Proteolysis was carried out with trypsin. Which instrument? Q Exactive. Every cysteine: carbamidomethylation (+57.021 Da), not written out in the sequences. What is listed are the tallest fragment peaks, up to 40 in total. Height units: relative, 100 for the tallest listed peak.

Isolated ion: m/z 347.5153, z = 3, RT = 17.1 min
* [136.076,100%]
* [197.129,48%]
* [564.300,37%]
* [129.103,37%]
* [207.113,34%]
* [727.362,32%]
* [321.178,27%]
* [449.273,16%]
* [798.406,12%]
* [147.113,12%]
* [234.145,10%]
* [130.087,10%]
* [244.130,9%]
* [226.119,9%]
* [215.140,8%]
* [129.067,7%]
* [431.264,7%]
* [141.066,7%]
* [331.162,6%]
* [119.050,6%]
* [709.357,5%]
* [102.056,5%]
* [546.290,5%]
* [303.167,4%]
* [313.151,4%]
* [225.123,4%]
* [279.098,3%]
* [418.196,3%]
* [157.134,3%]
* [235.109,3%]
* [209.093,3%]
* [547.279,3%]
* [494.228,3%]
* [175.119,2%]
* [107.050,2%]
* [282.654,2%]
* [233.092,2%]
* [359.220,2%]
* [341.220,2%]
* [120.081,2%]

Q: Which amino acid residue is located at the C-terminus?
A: Lysine (K).

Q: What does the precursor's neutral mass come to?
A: M = (m/z − 1.00728) × 3 = 1039.524 Da.

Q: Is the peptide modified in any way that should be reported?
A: No, none to report.

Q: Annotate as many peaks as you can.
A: 102.056 [a_1] | 129.103 [y_1-H2O] | 130.087 [y_1-NH3] | 136.076 [Imm-Y] | 147.113 [y_1] | 207.113 [AY-CO internal] | 215.140 [a_2] | 225.123 [b_2-H2O] | 234.145 [y_2] | 235.109 [AY internal] | 244.130 [DK internal] | 279.098 [YD internal] | 282.654 [y_5++] | 303.167 [y_3-H2O] | 313.151 [DKS-H2O internal] | 321.178 [y_3] | 331.162 [DKS internal] | 418.196 [DKSS internal] | 431.264 [y_4-H2O] | 449.273 [y_4] | 494.228 [YDKS internal] | 546.290 [y_5-H2O] | 547.279 [y_5-NH3] | 564.300 [y_5] | 709.357 [y_6-H2O] | 727.362 [y_6] | 798.406 [y_7]

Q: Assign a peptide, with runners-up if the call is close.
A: ELAYDKSSK - high

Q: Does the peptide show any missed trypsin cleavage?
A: 1 missed, following K6.

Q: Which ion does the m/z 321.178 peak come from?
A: The peak at m/z 321.178 is the ion y_3, which here means the last 3 residues (SSK), charge 1+.